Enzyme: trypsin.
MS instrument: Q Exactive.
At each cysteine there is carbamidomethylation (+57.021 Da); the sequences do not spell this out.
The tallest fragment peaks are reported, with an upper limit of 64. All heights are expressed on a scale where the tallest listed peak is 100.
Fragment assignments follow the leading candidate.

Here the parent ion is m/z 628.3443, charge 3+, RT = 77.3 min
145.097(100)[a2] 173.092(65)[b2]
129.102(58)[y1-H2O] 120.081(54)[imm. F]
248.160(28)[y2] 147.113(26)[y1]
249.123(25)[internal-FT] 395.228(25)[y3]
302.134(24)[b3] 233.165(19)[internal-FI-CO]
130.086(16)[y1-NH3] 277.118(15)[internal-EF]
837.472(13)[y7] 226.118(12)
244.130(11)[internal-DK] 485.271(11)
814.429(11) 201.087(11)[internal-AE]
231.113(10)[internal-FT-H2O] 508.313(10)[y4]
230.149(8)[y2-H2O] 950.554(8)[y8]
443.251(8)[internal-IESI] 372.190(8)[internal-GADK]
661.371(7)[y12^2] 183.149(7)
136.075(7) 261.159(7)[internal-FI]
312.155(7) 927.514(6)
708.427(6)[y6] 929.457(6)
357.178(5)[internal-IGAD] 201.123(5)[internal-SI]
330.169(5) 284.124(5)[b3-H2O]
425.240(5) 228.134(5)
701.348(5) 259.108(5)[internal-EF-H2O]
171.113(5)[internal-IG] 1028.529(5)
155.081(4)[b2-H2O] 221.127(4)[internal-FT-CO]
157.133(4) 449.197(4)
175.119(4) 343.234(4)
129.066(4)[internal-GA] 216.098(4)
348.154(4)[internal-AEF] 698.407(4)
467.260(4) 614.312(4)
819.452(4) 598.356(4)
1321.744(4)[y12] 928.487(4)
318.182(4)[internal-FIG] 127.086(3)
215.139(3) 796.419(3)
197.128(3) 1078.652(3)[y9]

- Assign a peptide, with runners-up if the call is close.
  TAEFIGADKIESIIFTK [99%]

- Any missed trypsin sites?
  1 in total, after K9.